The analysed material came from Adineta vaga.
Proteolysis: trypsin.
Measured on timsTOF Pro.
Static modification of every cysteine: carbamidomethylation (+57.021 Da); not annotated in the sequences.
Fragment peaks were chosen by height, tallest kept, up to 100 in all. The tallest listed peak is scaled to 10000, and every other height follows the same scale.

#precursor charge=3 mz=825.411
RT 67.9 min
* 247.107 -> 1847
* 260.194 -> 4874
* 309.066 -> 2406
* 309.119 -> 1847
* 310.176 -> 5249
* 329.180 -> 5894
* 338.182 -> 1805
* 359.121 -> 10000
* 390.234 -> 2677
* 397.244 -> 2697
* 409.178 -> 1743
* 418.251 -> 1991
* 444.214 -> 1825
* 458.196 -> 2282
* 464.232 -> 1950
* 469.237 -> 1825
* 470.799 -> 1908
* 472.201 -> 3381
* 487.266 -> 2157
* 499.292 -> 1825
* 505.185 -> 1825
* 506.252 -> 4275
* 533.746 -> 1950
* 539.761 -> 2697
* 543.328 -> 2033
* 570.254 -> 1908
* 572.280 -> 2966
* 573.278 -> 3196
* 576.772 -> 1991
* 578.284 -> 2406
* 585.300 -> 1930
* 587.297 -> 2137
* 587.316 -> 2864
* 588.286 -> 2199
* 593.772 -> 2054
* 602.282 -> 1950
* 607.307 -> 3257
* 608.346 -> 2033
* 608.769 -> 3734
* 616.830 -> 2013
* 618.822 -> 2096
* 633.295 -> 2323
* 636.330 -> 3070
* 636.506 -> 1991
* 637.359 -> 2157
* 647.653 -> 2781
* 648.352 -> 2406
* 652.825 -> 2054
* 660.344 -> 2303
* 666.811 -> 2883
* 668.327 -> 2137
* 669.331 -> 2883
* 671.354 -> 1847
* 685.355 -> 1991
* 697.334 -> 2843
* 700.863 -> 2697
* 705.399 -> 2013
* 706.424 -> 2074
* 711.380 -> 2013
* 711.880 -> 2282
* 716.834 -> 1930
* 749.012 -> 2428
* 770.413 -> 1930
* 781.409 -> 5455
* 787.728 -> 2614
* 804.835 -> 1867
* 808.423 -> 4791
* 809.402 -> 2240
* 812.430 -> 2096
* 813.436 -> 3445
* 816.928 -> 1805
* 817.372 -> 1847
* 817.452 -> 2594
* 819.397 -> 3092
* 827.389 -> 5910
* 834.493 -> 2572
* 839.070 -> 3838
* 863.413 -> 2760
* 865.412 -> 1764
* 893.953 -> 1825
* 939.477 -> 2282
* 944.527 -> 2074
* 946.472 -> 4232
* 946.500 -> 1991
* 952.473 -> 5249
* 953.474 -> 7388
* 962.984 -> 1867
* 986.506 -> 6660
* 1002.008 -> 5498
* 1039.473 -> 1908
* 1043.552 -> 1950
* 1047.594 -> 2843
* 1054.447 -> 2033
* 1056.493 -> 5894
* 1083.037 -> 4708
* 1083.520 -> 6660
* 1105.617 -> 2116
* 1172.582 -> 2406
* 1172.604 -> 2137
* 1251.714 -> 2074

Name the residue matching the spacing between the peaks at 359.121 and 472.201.
Between the peaks lies a gap of 113.080, matching leucine or isoleucine (L/I), for which the residue mass is 113.084.

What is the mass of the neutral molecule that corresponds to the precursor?
The expression (m/z − 1.00728) × 3 evaluates to 2473.211 Da.

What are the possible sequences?
* DQDIVGKNDAFVEVYLDKDYK - almost certain, 99%

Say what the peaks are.
y2 = 310.176, y5 = 668.327, y6 = 781.409, y8 = 1043.552, y9 = 1172.582, y10++ = 636.330, y16++ = 952.473, y17++ = 1002.008, b3 = 359.121, b4 = 472.201, b10 = 1056.493, b11++ = 602.282, b19++ = 1083.037, y7-NH3++ = 464.232, y9-NH3++ = 578.284, y11-H2O++ = 700.863, b10-NH3 = 1039.473, b11-NH3++ = 593.772, precursor-H2O+++ = 819.397

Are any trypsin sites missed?
2 (after K7 and K18).